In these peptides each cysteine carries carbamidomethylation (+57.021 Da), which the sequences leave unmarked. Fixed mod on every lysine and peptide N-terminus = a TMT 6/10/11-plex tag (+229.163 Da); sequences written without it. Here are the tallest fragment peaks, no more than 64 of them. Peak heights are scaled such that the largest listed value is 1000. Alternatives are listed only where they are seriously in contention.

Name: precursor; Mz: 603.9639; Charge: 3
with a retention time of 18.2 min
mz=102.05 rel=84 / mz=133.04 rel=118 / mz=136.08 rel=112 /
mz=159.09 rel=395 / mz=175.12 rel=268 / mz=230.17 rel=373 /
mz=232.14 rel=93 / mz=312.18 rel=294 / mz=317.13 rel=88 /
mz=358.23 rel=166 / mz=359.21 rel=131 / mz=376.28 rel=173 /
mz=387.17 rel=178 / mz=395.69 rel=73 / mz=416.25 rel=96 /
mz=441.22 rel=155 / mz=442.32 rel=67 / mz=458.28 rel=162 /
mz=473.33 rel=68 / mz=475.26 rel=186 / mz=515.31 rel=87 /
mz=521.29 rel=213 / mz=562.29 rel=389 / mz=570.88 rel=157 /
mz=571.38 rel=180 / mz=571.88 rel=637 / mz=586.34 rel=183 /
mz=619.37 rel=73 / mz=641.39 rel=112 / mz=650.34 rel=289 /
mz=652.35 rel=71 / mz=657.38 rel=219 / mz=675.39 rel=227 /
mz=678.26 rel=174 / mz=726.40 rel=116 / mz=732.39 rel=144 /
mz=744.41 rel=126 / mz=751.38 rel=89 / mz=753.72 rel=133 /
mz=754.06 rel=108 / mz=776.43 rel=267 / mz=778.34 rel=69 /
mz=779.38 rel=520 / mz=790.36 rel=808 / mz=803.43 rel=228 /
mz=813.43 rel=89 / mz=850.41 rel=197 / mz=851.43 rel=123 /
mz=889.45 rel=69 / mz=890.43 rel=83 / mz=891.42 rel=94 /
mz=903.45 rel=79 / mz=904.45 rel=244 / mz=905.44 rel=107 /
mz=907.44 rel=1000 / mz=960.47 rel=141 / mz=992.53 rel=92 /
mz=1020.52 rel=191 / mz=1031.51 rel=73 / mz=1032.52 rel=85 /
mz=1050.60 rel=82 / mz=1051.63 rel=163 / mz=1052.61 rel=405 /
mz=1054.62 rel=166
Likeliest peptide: QYEEAGIWYEHR
Confidence: very high, 99%
Mods: only the fixed ones | Mass error: +0.8 ppm | Cleavages seen: 10 of 11 | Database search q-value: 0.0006 | Organism: Chlamydomonas reinhardtii | Residues the ladder does not order: W8-Y9
Identified fragments: 102.05 Imm-E; 136.08 Imm-Y; 159.09 Imm-W; 175.12 y1; 230.17 cleaved tag; 312.18 y2; 358.23 b1; 387.17 y5-NH3^2; 395.69 y5^2; 441.22 y3; 521.29 b2; 650.34 b3; 751.38 a4; 779.38 b4; 790.36 y5; 850.41 b5; 903.45 y6; 905.44 parent^2; 907.44 b6; 960.47 y7; 1020.52 b7; 1031.51 y8; 1032.52 y8 13C

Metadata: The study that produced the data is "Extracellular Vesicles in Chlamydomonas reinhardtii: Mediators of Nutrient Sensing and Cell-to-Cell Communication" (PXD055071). The sample derives from Chlamydomonas reinhardtii. Experimental condition: material: extracellular vesicles from culture medium. Proteins were cut into peptides with trypsin. MS2 spectra: HCD, acquired on Orbitrap Fusion.